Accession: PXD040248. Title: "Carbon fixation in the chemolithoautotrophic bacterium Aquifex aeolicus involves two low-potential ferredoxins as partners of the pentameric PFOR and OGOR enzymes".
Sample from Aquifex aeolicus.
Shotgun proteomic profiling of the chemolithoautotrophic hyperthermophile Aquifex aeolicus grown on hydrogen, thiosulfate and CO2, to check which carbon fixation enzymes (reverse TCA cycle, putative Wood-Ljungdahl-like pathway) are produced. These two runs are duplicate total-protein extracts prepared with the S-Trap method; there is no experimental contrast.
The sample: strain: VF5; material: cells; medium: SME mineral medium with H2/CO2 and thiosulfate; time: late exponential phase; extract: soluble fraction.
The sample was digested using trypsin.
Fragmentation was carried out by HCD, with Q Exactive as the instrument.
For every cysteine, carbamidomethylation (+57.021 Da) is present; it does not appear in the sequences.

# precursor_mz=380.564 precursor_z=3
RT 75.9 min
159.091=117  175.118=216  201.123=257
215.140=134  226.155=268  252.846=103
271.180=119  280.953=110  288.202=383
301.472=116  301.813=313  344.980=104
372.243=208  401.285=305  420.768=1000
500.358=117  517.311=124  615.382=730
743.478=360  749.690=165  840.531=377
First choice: ADIPKDVLLR [confident, 99%]
Modified residues: none; Molecular formula: C51H90N14O15; Monoisotopic mass: 1138.6710 Da; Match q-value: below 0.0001; Protein match: Type IV pilus assembly protein TapB (tapB, O67782); Protein's organism: Aquifex aeolicus
Fragment annotation: 175.118 -> y1 +R, 288.202 -> y2 +L, 401.285 -> y3 +L, 500.358 -> y4 +V, 615.382 -> y5 +D, 743.478 -> y6 +K, 372.243 -> y6^2, 840.531 -> y7 +P, 420.768 -> y7^2, 271.180 -> y2-NH3, 226.155 -> int. PK